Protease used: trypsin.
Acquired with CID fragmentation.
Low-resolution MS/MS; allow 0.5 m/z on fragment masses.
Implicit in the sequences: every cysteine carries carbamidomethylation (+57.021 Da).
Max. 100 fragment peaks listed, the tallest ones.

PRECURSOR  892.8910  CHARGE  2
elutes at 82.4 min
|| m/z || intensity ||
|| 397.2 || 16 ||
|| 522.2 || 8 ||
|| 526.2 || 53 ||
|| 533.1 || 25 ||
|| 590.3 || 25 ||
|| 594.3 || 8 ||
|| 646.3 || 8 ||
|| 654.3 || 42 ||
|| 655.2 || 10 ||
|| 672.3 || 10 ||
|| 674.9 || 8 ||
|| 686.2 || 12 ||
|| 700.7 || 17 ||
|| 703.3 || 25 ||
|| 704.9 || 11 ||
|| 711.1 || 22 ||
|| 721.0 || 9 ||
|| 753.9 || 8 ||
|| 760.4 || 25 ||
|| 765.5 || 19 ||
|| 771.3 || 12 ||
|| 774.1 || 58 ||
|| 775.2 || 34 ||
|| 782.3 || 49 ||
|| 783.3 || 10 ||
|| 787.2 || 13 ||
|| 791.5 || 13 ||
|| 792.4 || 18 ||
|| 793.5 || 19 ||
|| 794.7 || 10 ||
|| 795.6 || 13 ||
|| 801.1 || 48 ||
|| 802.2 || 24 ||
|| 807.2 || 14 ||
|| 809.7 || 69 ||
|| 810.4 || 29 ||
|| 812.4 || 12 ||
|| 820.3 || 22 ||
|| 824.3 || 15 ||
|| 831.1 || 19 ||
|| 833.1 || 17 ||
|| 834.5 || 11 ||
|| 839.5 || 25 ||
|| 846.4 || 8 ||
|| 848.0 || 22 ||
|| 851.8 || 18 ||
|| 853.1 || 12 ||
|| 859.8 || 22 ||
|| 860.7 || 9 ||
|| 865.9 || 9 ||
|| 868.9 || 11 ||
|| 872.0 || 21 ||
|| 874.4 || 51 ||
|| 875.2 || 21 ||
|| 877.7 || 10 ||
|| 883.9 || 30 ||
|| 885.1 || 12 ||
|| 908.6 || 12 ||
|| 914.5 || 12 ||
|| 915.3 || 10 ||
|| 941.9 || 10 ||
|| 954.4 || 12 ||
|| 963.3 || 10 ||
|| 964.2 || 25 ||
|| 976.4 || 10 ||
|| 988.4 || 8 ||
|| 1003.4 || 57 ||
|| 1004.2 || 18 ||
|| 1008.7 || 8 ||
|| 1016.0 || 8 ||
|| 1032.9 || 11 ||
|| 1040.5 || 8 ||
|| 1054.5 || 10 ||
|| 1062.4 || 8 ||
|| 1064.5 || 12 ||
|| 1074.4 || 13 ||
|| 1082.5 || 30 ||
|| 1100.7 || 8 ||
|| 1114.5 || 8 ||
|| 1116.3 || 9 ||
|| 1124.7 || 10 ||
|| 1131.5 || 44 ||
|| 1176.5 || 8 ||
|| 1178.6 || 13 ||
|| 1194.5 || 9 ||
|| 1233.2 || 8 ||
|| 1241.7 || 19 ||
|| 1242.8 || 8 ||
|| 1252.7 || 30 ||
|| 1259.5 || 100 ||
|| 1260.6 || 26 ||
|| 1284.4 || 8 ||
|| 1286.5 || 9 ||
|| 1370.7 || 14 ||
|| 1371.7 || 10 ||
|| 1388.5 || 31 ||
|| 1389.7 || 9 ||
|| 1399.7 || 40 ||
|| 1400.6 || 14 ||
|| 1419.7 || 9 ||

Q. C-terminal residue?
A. That is tyrosine (Y).

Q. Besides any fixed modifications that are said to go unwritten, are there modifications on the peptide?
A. Yes. Modification entry: oxidation on M14.

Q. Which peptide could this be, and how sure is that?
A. ADPLEQGAGDQGLM[Oxidation]FGY, probability 0.99

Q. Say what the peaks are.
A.
ion	m/z
b4	397.2
b5	526.2
y4	533.1
y5	646.3
b6	654.3
b6 13C	655.2
y6	703.3
b8	782.3
b8 13C	783.3
precursor-H2O++	883.9
b10	954.4
y9	1003.4
y9 13C	1004.2
b11-H2O	1064.5
y10	1074.4
b11	1082.5
y11-NH3	1114.5
y11	1131.5
b13	1252.7
y12	1259.5
y12 13C	1260.6
y13	1388.5
y13 13C	1389.7
b14	1399.7
b14 13C	1400.6

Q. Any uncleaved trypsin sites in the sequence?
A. No.

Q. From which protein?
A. S-adenosylmethionine synthase (metK, P0A819), residues 110 to 126.

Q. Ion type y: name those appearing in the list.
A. y4, y5, y6, y9, y10, y11, y12 and y13.

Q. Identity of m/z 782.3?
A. That's b8 at m/z 782.3, in other words the first 8 residues (ADPLEQGA), charge 1+.